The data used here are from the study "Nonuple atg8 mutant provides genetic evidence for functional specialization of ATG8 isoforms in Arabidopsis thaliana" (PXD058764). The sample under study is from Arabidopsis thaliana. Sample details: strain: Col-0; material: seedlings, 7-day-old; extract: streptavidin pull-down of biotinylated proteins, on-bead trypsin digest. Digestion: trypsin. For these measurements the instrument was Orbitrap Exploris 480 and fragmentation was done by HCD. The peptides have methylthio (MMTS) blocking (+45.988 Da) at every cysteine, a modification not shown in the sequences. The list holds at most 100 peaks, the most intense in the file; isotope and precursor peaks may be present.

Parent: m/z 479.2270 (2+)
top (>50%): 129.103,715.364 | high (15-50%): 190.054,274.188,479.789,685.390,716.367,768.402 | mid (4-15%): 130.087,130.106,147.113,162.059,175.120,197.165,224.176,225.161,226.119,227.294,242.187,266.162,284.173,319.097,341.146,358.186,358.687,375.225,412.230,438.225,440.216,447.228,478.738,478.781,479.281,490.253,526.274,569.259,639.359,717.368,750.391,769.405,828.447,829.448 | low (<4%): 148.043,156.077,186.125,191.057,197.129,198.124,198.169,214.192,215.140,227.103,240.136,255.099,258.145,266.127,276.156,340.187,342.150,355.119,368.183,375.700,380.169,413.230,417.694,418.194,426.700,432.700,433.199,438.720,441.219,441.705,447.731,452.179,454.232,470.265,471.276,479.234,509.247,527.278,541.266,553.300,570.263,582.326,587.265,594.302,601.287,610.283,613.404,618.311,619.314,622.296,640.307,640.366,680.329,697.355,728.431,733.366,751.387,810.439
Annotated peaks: 147.11 (y1), 284.17 (y2), 412.23 (y4), 526.27 (y5), 639.36 (y6), 768.40 (y7), 190.05 (b1), 319.10 (b2), 129.10 (y1-H2O), 130.09 (y1-NH3), 266.16 (y2-H2O), 509.25 (y5-NH3), 750.39 (y7-H2O), 375.70 (y7-H2O 2+), 255.10 (b2-CH4SO), 368.18 (b3-CH4SO), 610.28 (b6-CH4SO), 162.06 (a1), 447.23 (p-CH4SO 2+), 266.13 (internal-GAH), 380.17 (internal-NGAH), 130.11 (y1-H2O M+1), 191.06 (b1 M+1), 413.23 (y4 M+1), 447.73 (p-CH4SO 2+ M+1), 527.28 (y5 M+1), 640.37 (y6 M+1), 769.41 (y7 M+1)
First choice: (+42.01)-M(+15.99)EINGAHK
P(correct): 0.99
PTMs: acetylation on the N-terminus and oxidation on M1; Formula: C39H64N12O14S; Precursor error: +0.9 ppm; Cleavages seen: 6 of 7; Observed mass: 956.439 Da; Order not shown by the fragments: G5-A6